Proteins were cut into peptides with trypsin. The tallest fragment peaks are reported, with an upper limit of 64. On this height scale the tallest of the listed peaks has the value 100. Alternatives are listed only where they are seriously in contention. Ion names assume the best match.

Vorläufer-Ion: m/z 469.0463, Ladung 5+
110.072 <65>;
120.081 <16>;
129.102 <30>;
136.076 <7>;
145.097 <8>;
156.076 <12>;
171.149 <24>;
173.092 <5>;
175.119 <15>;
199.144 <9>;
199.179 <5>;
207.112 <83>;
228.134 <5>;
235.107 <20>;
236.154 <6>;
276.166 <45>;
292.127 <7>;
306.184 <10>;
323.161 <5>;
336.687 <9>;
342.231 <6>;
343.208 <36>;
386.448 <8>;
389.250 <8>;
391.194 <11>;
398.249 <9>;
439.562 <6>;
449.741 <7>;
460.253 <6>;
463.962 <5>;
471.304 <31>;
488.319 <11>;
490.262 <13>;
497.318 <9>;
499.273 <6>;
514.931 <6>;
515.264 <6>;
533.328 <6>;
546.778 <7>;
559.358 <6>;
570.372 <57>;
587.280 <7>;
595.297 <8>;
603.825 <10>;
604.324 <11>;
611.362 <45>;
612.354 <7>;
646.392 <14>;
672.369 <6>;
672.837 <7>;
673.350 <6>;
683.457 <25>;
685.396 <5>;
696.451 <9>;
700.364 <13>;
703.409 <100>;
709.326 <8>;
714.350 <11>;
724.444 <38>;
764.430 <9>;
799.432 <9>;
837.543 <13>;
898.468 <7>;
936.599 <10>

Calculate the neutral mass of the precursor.
Multiplying (m/z − 1.00728) by 5 gives a neutral mass of 2340.195 Da.

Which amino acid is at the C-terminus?
R = arginine.

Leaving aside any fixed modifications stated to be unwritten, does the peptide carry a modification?
Nope.

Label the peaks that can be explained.
m/z 175.119: y1 +R
m/z 276.166: y2 +T
m/z 391.194: y3 +D
m/z 490.262: y4 +V
m/z 714.350: y6 +SH
m/z 898.468: y8 +AL
m/z 449.741: y8(2+)
m/z 499.273: y9(2+) +V
m/z 514.931: y14(3+)
m/z 587.280: b5
m/z 700.364: b6 +L
m/z 799.432: b7 +V
m/z 672.837: b12(2+)
m/z 546.778: b10-H2O(2+)
m/z 595.297: b11-H2O(2+)
m/z 672.369: a6
m/z 110.072: imm(H)
m/z 515.264: y14(3+) M+1

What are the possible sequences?
LDRDSLVHSSPHVALSHVDTR 0.99
Probable co-eluting peptide: RLQVNILVKPAR, 3+, precursor 469.64. Ions: y3 343.208, b3 398.249, y4 471.304, b4 497.318, y5 570.372, b5 611.362, y6 683.457, b6 724.444, b8 936.599